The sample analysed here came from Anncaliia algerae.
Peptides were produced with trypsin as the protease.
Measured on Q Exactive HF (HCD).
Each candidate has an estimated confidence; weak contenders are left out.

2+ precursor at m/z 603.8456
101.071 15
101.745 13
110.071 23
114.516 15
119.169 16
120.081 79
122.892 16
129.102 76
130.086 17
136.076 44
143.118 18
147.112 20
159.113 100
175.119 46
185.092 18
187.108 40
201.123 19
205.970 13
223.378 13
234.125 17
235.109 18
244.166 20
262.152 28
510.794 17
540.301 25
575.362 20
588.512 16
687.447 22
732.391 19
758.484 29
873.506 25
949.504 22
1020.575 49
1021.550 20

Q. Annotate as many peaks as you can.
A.
175.119,y_1
687.447,y_6
758.484,y_7
873.506,y_8
1020.575,y_9
510.794,y_9²⁺
187.108,b_2
159.113,a_2
201.123,LS internal
120.081,F immonium

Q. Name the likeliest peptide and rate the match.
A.
#1 SVFDALSALKR | 0.99

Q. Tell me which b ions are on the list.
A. b2.